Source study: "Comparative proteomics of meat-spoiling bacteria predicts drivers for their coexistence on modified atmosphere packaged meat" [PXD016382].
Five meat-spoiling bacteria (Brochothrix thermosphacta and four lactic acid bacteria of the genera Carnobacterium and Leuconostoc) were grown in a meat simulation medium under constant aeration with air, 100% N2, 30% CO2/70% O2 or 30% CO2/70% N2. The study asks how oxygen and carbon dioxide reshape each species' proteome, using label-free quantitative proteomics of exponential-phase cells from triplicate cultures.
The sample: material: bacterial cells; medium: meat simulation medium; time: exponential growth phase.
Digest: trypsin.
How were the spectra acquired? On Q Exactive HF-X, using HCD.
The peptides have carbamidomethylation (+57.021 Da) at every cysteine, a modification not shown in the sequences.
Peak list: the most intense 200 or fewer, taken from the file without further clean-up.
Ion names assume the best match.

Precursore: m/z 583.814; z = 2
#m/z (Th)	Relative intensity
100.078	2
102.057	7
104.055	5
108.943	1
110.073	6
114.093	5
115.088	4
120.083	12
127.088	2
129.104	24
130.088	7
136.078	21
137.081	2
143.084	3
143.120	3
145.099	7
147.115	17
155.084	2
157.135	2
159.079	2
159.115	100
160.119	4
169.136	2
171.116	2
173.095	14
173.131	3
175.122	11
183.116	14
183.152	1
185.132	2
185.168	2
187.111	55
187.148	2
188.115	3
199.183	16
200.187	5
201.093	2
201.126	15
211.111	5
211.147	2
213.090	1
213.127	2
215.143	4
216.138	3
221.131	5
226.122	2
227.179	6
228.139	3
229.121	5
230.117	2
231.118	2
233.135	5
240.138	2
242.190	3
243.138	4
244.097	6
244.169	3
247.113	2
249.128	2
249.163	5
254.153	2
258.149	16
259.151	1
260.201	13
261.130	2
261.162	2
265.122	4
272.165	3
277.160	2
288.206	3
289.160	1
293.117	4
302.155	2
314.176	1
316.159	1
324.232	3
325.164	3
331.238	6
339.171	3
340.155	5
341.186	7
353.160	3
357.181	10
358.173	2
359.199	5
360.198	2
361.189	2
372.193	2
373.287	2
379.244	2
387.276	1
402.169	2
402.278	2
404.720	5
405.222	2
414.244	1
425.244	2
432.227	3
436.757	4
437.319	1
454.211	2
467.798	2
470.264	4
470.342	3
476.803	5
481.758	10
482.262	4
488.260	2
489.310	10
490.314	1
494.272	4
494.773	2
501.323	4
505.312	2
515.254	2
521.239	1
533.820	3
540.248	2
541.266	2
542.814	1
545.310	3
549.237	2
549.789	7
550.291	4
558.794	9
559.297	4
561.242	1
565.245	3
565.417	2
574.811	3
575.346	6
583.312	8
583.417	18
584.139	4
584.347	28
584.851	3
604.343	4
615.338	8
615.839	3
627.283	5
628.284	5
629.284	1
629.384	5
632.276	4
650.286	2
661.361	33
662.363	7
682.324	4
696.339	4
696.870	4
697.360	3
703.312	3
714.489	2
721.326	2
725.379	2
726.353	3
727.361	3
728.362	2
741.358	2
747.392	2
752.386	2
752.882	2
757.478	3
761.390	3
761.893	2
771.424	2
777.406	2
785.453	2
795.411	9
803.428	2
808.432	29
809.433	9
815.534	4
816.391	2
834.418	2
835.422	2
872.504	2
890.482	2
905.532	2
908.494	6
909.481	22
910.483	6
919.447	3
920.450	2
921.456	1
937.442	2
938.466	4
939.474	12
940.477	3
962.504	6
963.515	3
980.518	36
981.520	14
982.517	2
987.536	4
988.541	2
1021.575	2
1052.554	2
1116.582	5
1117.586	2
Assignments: 147.115 -> y1+ +K | 260.201 -> y2+ +L | 331.238 -> y3+ +A | 402.278 -> y4+ +A | 489.310 -> y5+ +S | 604.343 -> y6+ +D | 661.361 -> y7+ +G | 808.432 -> y8+ +F | 404.720 -> y8++ | 909.481 -> y9+ +T | 980.518 -> y10+ +A | 187.111 -> b2+ +SV | 258.149 -> b3+ +A | 359.199 -> b4+ +T | 129.104 -> y1-H2O+ | 130.088 -> y1-NH3+ | 242.190 -> y2-H2O+ | 962.504 -> y10-H2O+ | 481.758 -> y10-H2O++ | 240.138 -> b3-H2O+ | 341.186 -> b4-H2O+ | 488.260 -> b5-H2O+ | 159.115 -> a2+ | 574.811 -> precursor-H2O++ | 115.088 -> internal AA-CO | 143.084 -> internal AA | 143.120 -> internal VA-CO | 145.099 -> internal AT-CO | 155.084 -> internal AT-H2O | 157.135 -> internal AL-CO | 159.079 -> internal SA | 171.116 -> internal VA | 173.095 -> internal AT | 185.132 -> internal AL | 221.131 -> internal TF-CO | 230.117 -> internal SAA | 231.118 -> internal TF-H2O | 249.128 -> internal TF | 254.153 -> internal VAT-H2O | 272.165 -> internal VAT | 120.083 -> F immonium | 160.119 -> a2+ 13C | 188.115 -> b2+ 13C | 259.151 -> b3+ 13C | 405.222 -> y8++ 13C | 482.262 -> y10-H2O++ 13C | 490.314 -> y5+ 13C | 662.363 -> y7+ 13C | 809.433 -> y8+ 13C | 910.483 -> y9+ 13C | 963.515 -> y10-H2O+ 13C | 981.520 -> y10+ 13C | 982.517 -> y10+ 13C2
Suggested sequence: SVATFGDSAALK
Estimated confidence: confident
Chemical formula: C51H83N13O18
Theoretical neutral mass: 1165.5979 Da
Matched intensity: 49%
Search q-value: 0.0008
Protein: Serine protease (CNY62_05420, A0A1D2LMJ5)
Protein's organism: Brochothrix thermosphacta
Observed mass: 1165.613 Da
Order taken from the database: S1-V2
Apparently also in the isolation window: EVEYIEDDKQNVIR/3 at m/z 583.97, with 175.122 -> y1+ | 229.121 -> b2+ | 288.206 -> y2+ | 387.276 -> y3+ | 501.323 -> y4+ | 629.384 -> y5+ | 757.478 -> y6+ | 872.504 -> y7+ | 987.536 -> y8+ | 1116.582 -> y9+